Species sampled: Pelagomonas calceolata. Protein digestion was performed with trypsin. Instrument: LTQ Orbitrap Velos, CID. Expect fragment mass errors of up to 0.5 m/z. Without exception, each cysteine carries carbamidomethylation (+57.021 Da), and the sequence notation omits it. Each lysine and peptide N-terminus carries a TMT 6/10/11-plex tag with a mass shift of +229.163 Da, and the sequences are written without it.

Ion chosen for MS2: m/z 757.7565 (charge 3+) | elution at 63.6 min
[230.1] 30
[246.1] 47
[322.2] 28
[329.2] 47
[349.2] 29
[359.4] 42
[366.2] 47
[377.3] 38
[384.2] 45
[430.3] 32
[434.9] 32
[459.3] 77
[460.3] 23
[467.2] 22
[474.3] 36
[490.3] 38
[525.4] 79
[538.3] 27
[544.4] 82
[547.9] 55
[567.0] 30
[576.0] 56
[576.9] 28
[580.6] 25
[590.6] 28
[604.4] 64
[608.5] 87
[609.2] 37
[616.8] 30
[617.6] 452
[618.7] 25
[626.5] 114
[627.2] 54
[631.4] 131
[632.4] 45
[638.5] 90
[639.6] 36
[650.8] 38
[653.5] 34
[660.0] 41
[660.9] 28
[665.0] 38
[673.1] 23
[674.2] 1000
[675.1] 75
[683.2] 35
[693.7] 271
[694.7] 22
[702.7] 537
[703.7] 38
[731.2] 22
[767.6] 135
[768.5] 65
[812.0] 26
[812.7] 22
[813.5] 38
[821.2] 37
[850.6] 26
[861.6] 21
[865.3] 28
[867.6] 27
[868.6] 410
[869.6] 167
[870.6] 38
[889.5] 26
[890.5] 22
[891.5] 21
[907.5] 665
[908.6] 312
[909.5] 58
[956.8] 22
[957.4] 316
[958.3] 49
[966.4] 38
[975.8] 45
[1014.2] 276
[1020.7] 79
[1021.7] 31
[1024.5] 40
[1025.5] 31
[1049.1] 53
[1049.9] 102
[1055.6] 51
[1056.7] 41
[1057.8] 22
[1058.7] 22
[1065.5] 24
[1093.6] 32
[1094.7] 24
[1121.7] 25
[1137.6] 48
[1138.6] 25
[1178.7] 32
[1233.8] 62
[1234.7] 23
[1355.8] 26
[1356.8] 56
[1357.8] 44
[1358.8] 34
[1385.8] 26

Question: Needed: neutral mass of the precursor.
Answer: Subtract 1.00728 from the m/z and multiply the result by 3: 2270.248 Da.

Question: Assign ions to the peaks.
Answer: 246.1 -> y2 +AR; 359.4 -> y3 +I; 430.3 -> y4 +A; 544.4 -> y5 +N; 631.4 -> y6 +S; 907.5 -> y8 +FE; 1020.7 -> y9 +I; 1121.7 -> y10 +T; 1178.7 -> y11 +G; 702.7 -> y13(2+) +PQ; 329.2 -> b1 +V; 525.4 -> b3 +PV; 638.5 -> b4 +L; 767.6 -> b5 +E; 868.6 -> b6 +T; 1093.6 -> b8 +PQ; 626.5 -> b10(2+) +GT; 957.4 -> b16(2+); 889.5 -> y8-H2O; 693.7 -> y13-H2O(2+); 850.6 -> b6-H2O; 1233.8 -> b10-H2O; 617.6 -> b10-H2O(2+); 674.2 -> b11-H2O(2+); 632.4 -> y6 iso1; 639.6 -> b4 iso1; 768.5 -> b5 iso1; 869.6 -> b6 iso1; 908.6 -> y8 iso1; 1021.7 -> y9 iso1; 1094.7 -> b8 iso1

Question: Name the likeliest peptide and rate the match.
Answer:
* VPVLETPQGTIFESNAIAR: 99%